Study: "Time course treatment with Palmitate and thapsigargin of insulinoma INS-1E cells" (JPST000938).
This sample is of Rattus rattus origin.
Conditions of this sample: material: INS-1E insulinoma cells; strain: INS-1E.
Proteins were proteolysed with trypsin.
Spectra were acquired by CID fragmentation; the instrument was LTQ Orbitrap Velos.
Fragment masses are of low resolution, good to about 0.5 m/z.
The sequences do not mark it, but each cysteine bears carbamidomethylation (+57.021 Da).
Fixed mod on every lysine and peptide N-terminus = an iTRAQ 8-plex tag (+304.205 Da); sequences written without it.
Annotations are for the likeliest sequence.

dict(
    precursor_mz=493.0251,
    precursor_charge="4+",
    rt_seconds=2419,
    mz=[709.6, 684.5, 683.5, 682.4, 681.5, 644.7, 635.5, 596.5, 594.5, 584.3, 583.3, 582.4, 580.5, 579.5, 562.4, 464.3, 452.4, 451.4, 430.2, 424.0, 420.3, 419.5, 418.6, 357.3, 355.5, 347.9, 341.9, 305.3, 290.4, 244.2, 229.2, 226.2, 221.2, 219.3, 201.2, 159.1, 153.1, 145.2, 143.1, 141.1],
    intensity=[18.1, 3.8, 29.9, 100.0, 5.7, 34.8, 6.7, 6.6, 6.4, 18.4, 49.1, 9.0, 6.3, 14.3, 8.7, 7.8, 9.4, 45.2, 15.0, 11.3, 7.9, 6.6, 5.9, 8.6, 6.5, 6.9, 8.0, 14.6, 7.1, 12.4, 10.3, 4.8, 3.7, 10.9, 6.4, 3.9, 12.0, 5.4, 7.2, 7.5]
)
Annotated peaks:
451.4,y1
226.2,y1(2+)
579.5,y2
290.4,y2(2+)
347.9,y3(2+)
644.7,y9(2+)
420.3,b1
583.3,b2
682.4,b3
562.4,y2-NH3
635.5,y9-H2O(2+)
452.4,y1 iso1
580.5,y2 iso1
584.3,b2 iso1
683.5,b3 iso1
Top hit: DYVPPTANLDQK (confidence 0.99)
Modified residues: only the fixed ones
Monoisotopic mass: 1968.0778 Da
Error: -3.3 ppm
Explained intensity: 62%
Residues the ladder does not order: P4-L9